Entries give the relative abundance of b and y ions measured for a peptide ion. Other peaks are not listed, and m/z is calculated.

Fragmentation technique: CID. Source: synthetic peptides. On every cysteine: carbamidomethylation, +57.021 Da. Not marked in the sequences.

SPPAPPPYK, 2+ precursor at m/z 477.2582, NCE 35
807.404 (1%) b8
769.424 (100%) y7
672.372 (7%) y6
601.334 (30%) y5
504.282 (1%) y4
433.742 (18%) y8++
385.216 (64%) y7++
353.182 (19%) b4
301.171 (2%) y5++
282.145 (4%) b3
185.092 (20%) b2

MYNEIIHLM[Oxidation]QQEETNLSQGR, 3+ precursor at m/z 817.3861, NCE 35
1546.703 (2%) b12
1417.660 (4%) b11
1289.608 (10%) y11
1161.549 (31%) y10
1160.055 (21%) y19++
1138.520 (7%) b19++
1110.009 (35%) b18++
1078.524 (100%) y18++
1045.980 (15%) b17++
1033.491 (30%) y9
1021.502 (18%) y17++
1014.508 (10%) b8
1002.464 (98%) b16++
956.981 (21%) y16++
945.922 (27%) b15++
904.448 (36%) y8
901.424 (15%) b7
900.439 (32%) y15++
888.900 (28%) b14++
843.897 (32%) y14++
838.376 (33%) b13++
775.406 (56%) y7
773.855 (57%) b12++
764.365 (16%) b6
718.825 (23%) y12++
709.334 (33%) b11++
674.358 (34%) y6
651.281 (10%) b5
645.305 (15%) b10++
581.275 (6%) b9++
560.315 (24%) y5
538.197 (6%) b4
517.249 (3%) y9++
507.758 (2%) b8++
452.728 (1%) y8++
451.215 (1%) b7++
447.231 (69%) y4
409.154 (5%) b3
388.206 (2%) y7++
360.199 (13%) y3
295.111 (8%) b2
232.140 (2%) y2

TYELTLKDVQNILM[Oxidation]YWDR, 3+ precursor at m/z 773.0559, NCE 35
1531.837 (1%) b13
1418.753 (5%) b12
1305.668 (5%) b11
1191.626 (14%) b10
1126.535 (13%) y8
1108.556 (2%) y17++
1072.024 (6%) b17++
1063.567 (11%) b9
1027.025 (55%) y16++
1014.511 (19%) b16++
1012.492 (9%) y7
964.499 (11%) b8
962.503 (34%) y15++
921.471 (17%) b15++
905.961 (12%) y14++
899.408 (100%) y6
855.438 (11%) y13++
849.472 (10%) b7
839.940 (44%) b14++
798.896 (12%) y12++
786.324 (55%) y5
766.422 (7%) b13++
734.848 (2%) y11++
721.377 (15%) b6
709.880 (49%) b12++
677.335 (9%) y10++
653.338 (60%) b11++
639.289 (46%) y4
627.800 (16%) y9++
608.293 (9%) b5
596.316 (8%) b10++
563.771 (12%) y8++
532.287 (6%) b9++
507.245 (8%) b4
506.750 (5%) y7++
482.753 (4%) b8++
476.225 (22%) y3
450.208 (15%) y6++
425.239 (3%) b7++
394.161 (6%) b3
393.666 (5%) y5++
320.148 (2%) y4++
290.146 (9%) y2
265.118 (12%) b2
238.616 (3%) y3++

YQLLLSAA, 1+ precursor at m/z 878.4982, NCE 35
789.451 (100%) b7
718.413 (24%) b6
631.381 (29%) b5
587.376 (11%) y6
518.297 (12%) b4
474.292 (4%) y5
405.213 (6%) b3
292.129 (2%) b2

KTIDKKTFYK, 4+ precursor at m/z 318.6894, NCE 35
558.292 (1%) y4
521.800 (1%) y8++
465.258 (5%) y7++
458.261 (4%) b4
457.245 (2%) y3
407.745 (7%) y6++
381.885 (33%) y9+++
375.882 (22%) b9+++
357.729 (2%) b6++
348.203 (2%) y8+++
343.234 (3%) b3
310.176 (100%) y2
279.650 (3%) y4++
272.166 (40%) y6+++
229.126 (1%) y3++
147.113 (2%) y1

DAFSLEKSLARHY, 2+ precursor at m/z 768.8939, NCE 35
1218.648 (28%) b11
1203.648 (10%) y10
1116.616 (9%) y9
1062.547 (7%) b10
1003.532 (38%) y8
991.509 (4%) b9
878.425 (8%) b8
874.489 (51%) y7
791.393 (2%) b7
746.394 (68%) y6
711.380 (70%) y12++
678.357 (100%) b12++
675.862 (15%) y11++
663.298 (8%) b6
659.362 (19%) y5
609.828 (8%) b11++
602.328 (20%) y10++
558.812 (7%) y9++
546.278 (20%) y4
534.256 (3%) b5
502.270 (3%) y8++
475.241 (14%) y3
437.748 (1%) y7++
421.172 (5%) b4
334.140 (4%) b3
319.140 (13%) y2